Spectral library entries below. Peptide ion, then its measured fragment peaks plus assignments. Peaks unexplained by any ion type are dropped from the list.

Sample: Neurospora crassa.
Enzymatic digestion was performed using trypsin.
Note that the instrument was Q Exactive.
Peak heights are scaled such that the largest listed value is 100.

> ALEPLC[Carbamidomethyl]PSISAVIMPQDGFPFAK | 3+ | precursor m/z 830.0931
101.072	9	Imm-Q
102.056	15	Imm-E
104.054	27	Imm-M
120.081	59	Imm-F
129.103	35	y1-H2O
130.087	12	y1-NH3
133.044	13	Imm-C(cam)
147.113	22	y1
157.134	51	a2
183.114	8	y3(2+)
185.129	50	b2
200.140	9	y2-H2O
201.124	14	y2-NH3
218.151	26	y2
258.145	8	int(SAV)
284.196	11	int(AVI)
314.174	16	b3
316.167	20	int(PFA)
341.147	27	int(PQD)
365.219	7	y3
371.176	30	int(PLC[Carbamidomethyl])
398.166	10	int(PQDG)
456.246	7	int(PSISA)
462.274	100	y4
500.219	7	int(EPLC[Carbamidomethyl])
503.756	27	y9(2+)
545.235	17	int(PQDGF)
666.364	27	y6
668.346	7	int(PLC[Carbamidomethyl]PSI)
684.341	28	b6
781.388	25	b7
868.434	6	b8
892.420	10	y8-NH3
909.454	10	y8
1006.503	81	y9
1121.579	10	b11-H2O
1137.546	17	y10
1139.577	15	b11
Confidence: 0.99

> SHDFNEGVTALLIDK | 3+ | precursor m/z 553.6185
102.056	42	Imm-E
110.072	62	Imm-H
120.081	60	Imm-F
129.103	73	y1-H2O
130.087	36	y1-NH3
145.098	55	int(TA-CO)
147.113	48	y1
155.082	5	int(TA-H2O)
157.097	11	int(GV)
157.134	15	int(AL-CO)
173.093	47	int(TA)
173.128	5	int(VT-CO)
183.113	4	int(VT-H2O)
185.128	23	int(AL)
187.072	7	int(EG)
197.105	6	a2
199.181	43	int(LL-CO)
201.123	11	int(VT)
225.099	89	b2
227.176	32	int(LL)
244.129	12	y2-H2O
245.113	6	y2-NH3
253.094	14	int(HD)
262.140	100	y2
268.166	10	int(TAL-H2O)
286.177	91	int(TAL)
298.214	26	int(ALL)
301.118	11	b5(2+)
322.116	14	b3-H2O
329.182	6	int(GVTA)
340.125	66	b3
342.203	14	int(LID)
357.131	5	b6-NH3(2+)
365.644	11	b6(2+)
375.225	71	y3
394.154	5	b7(2+)
399.262	48	int(TALL)
459.198	15	a4
487.196	34	b4
488.310	45	y4
573.241	9	a5
584.212	5	b5-NH3
601.241	54	b5
601.394	53	y5
672.430	46	y6
730.282	19	b6
769.288	14	b7-H2O
770.277	19	b7-NH3
773.477	63	y7
787.299	60	b7
872.538	4	y8
886.363	5	b8
Confidence: 0.99

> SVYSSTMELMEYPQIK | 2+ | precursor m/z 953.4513
101.072	5	Imm-Q
104.054	4	Imm-M
129.103	8	y1-H2O
130.087	7	y1-NH3
136.076	81	Imm-Y
147.113	12	y1
159.113	45	a2
171.077	3	int(ST-H2O)
187.108	26	b2
189.087	2	int(ST)
198.125	4	int(PQ-CO)
223.108	10	int(YS-CO)
226.119	48	int(PQ)
233.094	7	int(TM)
242.149	2	int(QI)
242.187	3	y2-H2O
245.132	2	int(LM)
251.103	15	int(YS)
260.198	15	y2
261.091	12	int(ME)
332.161	5	b3-H2O
339.204	22	int(PQI)
350.172	11	b3
362.139	3	int(TME)
370.247	4	y3-H2O
371.230	6	y3-NH3
374.176	8	int(MEL)
388.256	4	y3
419.195	5	b4-H2O
424.154	4	int(MEY)
437.204	6	b4
475.223	3	int(TMEL)
485.310	100	y4
506.223	2	b5-H2O
648.373	28	y5
759.399	2	y6-H2O
777.418	12	y6
908.457	13	y7
1021.540	11	y8
1150.589	8	y9
1281.633	4	y10
Confidence: 0.99